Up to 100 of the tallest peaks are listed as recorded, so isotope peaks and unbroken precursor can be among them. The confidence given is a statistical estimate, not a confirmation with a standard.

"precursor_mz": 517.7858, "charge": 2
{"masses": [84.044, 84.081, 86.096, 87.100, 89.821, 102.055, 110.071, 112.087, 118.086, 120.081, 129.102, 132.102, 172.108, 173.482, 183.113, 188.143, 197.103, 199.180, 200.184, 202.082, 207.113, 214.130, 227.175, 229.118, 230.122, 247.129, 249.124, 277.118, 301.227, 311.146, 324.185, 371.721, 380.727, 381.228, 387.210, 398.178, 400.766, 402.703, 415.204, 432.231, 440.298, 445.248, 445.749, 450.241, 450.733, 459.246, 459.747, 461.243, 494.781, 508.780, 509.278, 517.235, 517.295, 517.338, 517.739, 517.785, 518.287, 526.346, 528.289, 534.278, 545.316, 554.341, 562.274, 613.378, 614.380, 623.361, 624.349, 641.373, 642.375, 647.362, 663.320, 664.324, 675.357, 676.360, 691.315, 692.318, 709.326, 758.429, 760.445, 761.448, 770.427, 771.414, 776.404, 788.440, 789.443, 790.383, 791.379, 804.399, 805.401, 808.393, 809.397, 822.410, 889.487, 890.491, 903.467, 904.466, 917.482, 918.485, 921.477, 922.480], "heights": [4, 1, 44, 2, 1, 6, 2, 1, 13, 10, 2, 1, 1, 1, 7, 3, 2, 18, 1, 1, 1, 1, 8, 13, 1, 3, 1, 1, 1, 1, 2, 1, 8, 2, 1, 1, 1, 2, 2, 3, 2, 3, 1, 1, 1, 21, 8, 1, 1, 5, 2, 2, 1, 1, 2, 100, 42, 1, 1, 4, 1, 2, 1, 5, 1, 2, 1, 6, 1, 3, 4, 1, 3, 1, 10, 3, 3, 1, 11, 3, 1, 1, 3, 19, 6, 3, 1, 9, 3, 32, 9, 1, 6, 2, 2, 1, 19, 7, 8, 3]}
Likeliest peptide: LLGRNSFEV
Estimated confidence: 0.99
Also possible: none
Modifications: none | Calculated monoisotopic mass: 1033.5556 Da | Precursor mass error: +1.4 ppm | Matched intensity: 81% | Backbone bonds with an ion: 7 of 8 | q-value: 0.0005 | Source protein: Cellular tumor antigen p53 (TP53, P04637) | Neutral mass: 1033.557 Da | Residues the ladder does not order: G3-R4
Peaks accounted for: immonium E-H2O = 84.044; immonium L/I = 86.096; immonium L/I 13C = 87.100; immonium E = 102.055; immonium R-NH3 = 112.087; y1 = 118.086; immonium F = 120.081; a2 = 199.180; a2 13C = 200.184; internal NS = 202.082; internal GR = 214.130; b2 = 227.175; y2-H2O = 229.118; y2-H2O 13C = 230.122; y2 = 247.129; internal FE-CO = 249.124; internal FE = 277.118; internal GRNS = 415.204; b4 = 440.298; b8-H2O²⁺ = 450.241; b8-NH3²⁺ = 450.733; b8²⁺ = 459.246; b8²⁺ 13C = 459.747; y8²⁺ = 461.243; p-H2O²⁺ = 508.780; p-H2O²⁺ 13C = 509.278; p²⁺ = 517.785; p²⁺ 13C = 518.287; a5 = 526.346; b5 = 554.341; a6 = 613.378; a6 13C = 614.380; b6-H2O = 623.361; b6-NH3 = 624.349; b6 = 641.373; b6 13C = 642.375; a7 = 760.445; a7 13C = 761.448; b7-H2O = 770.427; b7-NH3 = 771.414; b7 = 788.440; b7 13C = 789.443; y7-H2O = 790.383; y7 = 808.393; y7 13C = 809.397; a8 = 889.487; a8 13C = 890.491; y8-H2O = 903.467; y8-H2O 13C = 904.466; b8 = 917.482; b8 13C = 918.485; y8 = 921.477; y8 13C = 922.480

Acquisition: The sample was prepared from Homo sapiens. Experimental condition: run type: fraction series; strain: SK-N-MC expressing HLA-A*02:01; material: cells; health: Ewing sarcoma; treatment: interferon gamma; dose: 100 IU/mL; time: 24 h; extract: HLA class I peptides (bb7.2 immunoprecipitation); fraction: 2. Protease digestion: not performed. Instrument used: Orbitrap Fusion. Fragmentation used: HCD.